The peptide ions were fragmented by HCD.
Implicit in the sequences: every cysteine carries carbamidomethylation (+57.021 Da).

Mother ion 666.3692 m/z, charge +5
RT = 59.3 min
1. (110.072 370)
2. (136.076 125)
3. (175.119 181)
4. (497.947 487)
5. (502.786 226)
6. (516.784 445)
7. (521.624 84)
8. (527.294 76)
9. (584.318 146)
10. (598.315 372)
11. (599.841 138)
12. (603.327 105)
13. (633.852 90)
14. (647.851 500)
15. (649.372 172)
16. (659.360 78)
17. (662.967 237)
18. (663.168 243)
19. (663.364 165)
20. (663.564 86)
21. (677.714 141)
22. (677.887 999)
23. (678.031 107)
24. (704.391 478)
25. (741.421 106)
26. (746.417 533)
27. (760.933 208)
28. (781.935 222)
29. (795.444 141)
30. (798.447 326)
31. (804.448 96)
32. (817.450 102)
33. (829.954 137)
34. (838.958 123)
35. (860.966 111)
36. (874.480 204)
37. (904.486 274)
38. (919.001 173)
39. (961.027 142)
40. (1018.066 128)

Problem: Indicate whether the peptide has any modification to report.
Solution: No modification to report.

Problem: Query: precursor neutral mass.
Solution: 3326.810 Da = 5 × (m/z − 1.00728).

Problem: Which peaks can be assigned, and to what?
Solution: 677.887 (y11^2); 746.417 (y12^2); 647.851 (b11^2); 497.947 (y12^3); 704.391 (b12^2); 516.784 (b9^2); 598.315 (b10^2); 110.072 (imm. H); 798.447 (b7); 904.486 (y16^2); 663.168 (prec-NH3^5 M+1); 662.967 (prec-NH3^5); 781.935 (y13^2); 760.933 (b13^2); 874.480 (b16-H2O^2); 175.119 (y1); 919.001 (b17^2); 649.372 (y10^2); 663.364 (prec-NH3^5 M+2); 961.027 (y17^2); 795.444 (b14-H2O^2); 599.841 (y9^2); 136.076 (imm. Y); 838.958 (b15-H2O^2); 860.966 (y15^2); 741.421 (b6); 603.327 (y16^3); 817.450 (y14^2); 804.448 (b14^2); 663.564 (prec-NH3^5 M+3); 521.624 (y13^3); 527.294 (b4)

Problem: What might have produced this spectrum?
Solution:
#1 RLQETLGPHYVLLSSAAHGVLYMSLFIRR, probability 0.99

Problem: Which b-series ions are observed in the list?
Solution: b4, b6, b7, b9, b10, b11, b12, b13, b14 and b17.

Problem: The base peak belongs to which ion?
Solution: It is y11^2 at m/z 677.887: the last 11 residues (GVLYMSLFIRR), charge 2+.

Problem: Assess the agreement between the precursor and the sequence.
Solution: With a calculated m/z of 666.3688, the error comes to +0.7 ppm.